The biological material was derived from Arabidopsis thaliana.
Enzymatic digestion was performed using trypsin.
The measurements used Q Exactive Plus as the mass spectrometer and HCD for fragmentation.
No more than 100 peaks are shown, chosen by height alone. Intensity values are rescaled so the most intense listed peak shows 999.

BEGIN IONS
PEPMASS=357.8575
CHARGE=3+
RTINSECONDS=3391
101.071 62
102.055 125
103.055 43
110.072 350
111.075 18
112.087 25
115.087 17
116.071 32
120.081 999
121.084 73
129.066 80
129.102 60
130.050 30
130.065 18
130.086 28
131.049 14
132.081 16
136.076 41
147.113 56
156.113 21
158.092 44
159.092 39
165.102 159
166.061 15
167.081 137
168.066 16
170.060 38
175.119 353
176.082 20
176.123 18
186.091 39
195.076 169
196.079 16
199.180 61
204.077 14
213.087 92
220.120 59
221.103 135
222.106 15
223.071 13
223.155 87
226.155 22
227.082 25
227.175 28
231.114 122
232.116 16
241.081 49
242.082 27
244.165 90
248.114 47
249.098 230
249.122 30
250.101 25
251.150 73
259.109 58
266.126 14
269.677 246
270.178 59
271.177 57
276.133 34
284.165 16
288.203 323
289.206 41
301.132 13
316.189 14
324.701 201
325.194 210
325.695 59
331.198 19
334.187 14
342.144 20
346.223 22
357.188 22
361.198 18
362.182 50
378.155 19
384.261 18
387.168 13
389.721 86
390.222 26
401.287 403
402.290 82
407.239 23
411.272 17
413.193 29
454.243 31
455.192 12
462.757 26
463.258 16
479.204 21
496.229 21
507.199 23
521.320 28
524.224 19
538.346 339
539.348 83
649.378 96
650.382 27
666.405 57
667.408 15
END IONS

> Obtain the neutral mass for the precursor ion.
The m/z less the proton mass (1.00728), all multiplied by 3, is 1070.551 Da.

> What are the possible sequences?
EEFQHILR
Probability correct: 0.99
Other possibilities: none

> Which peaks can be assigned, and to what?
175.119 y1, 288.203 y2, 401.287 y3, 538.346 y4, 269.677 y4++, 666.405 y5, 407.239 y6++, 158.092 y1-NH3, 271.177 y2-NH3, 384.261 y3-NH3, 521.320 y4-NH3, 649.378 y5-NH3, 325.194 y5-NH3++, 462.757 y7-H2O++, 241.081 b2-H2O, 102.055 a1, 199.180 internal IL-CO, 223.155 internal HI-CO, 227.175 internal IL, 251.150 internal HI, 266.126 internal QH, 276.133 internal FQ, 413.193 internal FQH, 101.071 immonium Q, 110.072 immonium H, 112.087 immonium R-NH3, 120.081 immonium F, 111.075 immonium H isotope, 121.084 immonium F isotope, 176.123 y1 isotope, 270.178 y4++ isotope, 289.206 y2 isotope, 325.695 y5-NH3++ isotope, 402.290 y3 isotope, 463.258 y7-H2O++ isotope, 539.348 y4 isotope, 650.382 y5-NH3 isotope, 667.408 y5 isotope